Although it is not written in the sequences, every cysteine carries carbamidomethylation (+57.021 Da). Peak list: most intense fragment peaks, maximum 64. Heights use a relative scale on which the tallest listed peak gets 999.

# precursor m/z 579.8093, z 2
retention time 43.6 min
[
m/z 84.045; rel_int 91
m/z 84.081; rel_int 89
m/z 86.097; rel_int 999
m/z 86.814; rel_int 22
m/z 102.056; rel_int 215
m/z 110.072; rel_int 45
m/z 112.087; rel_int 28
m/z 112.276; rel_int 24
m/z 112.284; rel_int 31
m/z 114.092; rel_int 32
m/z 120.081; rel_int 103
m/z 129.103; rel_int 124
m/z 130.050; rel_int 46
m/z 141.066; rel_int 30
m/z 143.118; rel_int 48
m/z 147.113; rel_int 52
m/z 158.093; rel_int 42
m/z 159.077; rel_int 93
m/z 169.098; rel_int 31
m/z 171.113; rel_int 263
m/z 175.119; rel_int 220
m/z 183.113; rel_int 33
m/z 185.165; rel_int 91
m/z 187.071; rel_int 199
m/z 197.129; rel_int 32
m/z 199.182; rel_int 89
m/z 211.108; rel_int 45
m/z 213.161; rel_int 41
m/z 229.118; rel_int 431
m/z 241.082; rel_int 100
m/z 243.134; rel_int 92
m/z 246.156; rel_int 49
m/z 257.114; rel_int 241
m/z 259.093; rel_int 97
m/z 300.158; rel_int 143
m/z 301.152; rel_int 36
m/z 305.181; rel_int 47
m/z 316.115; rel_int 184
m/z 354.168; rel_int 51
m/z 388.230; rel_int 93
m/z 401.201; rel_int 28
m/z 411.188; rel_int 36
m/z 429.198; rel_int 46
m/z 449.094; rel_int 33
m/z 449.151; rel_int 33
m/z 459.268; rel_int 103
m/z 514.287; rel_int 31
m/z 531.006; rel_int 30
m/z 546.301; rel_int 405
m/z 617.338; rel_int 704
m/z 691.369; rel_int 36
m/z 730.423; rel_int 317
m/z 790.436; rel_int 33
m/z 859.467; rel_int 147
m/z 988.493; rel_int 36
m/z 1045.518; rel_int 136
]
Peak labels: {"y1 +R": 175.119, "y4 +NEK": 546.301, "y5 +A": 617.338, "y6 +I": 730.423, "y7 +E": 859.467, "b3 +EAV": 300.158, "b4 +E": 429.198, "y1-17": 158.093, "b4-18": 411.188, "a1": 102.056, "a4": 401.201, "int. AV-28": 143.118, "int. AV": 171.113, "int. VE-18": 211.108, "int. VE": 229.118, "int. EI": 243.134, "imm. E-18": 84.045, "imm. K-17": 84.081, "imm. L/I": 86.097, "imm. R-17": 112.087}
Candidate: EAVEIANEKR
Match probability: 0.80
Also possible: EVAEIANEKR, probability 0.20

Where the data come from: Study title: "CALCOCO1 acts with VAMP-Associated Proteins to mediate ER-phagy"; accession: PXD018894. Sampled organism(s): Homo sapiens. Sample details: strain: Flp-In T-REx HEK293; material: cell lysate; genotype: stable expression of EGFP-CALCOCO1; treatment: bait: EGFP-CALCOCO1; extract: GFP immunoprecipitate. The protein sample was treated with trypsin for digestion. The spectra come from Q Exactive, and fragmentation was by HCD.